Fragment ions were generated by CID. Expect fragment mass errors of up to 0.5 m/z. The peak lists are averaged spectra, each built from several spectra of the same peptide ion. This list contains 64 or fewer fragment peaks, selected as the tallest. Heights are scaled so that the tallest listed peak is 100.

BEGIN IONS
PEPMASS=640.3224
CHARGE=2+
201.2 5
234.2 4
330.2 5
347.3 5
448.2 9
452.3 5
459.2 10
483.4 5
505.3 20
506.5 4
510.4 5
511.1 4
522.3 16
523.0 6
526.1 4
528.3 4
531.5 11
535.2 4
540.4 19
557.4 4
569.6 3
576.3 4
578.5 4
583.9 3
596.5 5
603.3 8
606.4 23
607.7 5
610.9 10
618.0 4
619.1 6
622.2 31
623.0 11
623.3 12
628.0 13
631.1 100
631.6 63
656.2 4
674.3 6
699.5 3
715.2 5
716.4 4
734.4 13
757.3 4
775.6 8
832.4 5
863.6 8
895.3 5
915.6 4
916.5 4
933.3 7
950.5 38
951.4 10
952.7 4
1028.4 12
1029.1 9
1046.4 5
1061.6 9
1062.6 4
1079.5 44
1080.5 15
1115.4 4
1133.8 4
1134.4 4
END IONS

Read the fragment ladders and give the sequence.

Given a precursor m/z of 640.3224 and a charge of 2+, the neutral mass equals 1278.630 Da.

y ladder (C-terminus first), start = water + proton (19.018):
y2 234.2: +215.2 = perhaps K/Q + S, or N + T (order unknown)
y3 347.3: +113.1 = L/I
y4 448.2: +100.9 = T
y5 505.3: +57.1 = G
y6 606.4: +101.1 = T
y7 734.4: +128.0 = K/Q
y8 863.6: +129.2 = E
y9 950.5: +86.9 = S
y10 1079.5: +129.0 = E
Step from the final y ion to the whole peptide (MH+): 200.1 = perhaps A + E, or C + P, or L/I + S, or T + V (order unknown)

b ions: N-terminus first, starting mass one proton (1.007):
b2 201.2: +200.2 = perhaps A + E, or C + P, or L/I + S, or T + V (order unknown)
b 674.3: +473.1 = unidentified residues
b 832.4: +158.1 = perhaps A + S, or G + T (order unknown)
b 1046.4: +214.0 = perhaps D + V, or L/I + T (order unknown)
Gap from the last b ion to MH+ - H2O: 215.2 = perhaps K/Q + S, or N + T (order unknown)

That gives {200.2}ESE(K/Q)TGTL{215.2}; these steps do not settle the rest. Mass does not tell L from I, so L stands for either.

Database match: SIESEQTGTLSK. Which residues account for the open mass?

SI weighs 200.116, for the gap of 200.2.
SK weighs 215.127, for the gap of 215.2.
Whole peptide: calculated 1278.630 Da, measured 1278.630.

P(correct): 99%
Labelled peaks: b2 at 201.2 | y2 at 234.2 | y3 at 347.3 | y4 at 448.2 | y5 at 505.3 | b5-H2O at 528.3 | y10-H2O(2+) at 531.5 | y10(2+) at 540.4 | y6 at 606.4 | p-H2O(2+) at 631.1 | b6-H2O at 656.2 | b6 at 674.3 | y7 at 734.4 | b7-H2O at 757.3 | b8 at 832.4 | y8 at 863.6 | y9 at 950.5 | y9 isotope at 951.4 | b10-H2O at 1028.4 | b10 at 1046.4 | y10-H2O at 1061.6 | y10 at 1079.5 | y10 isotope at 1080.5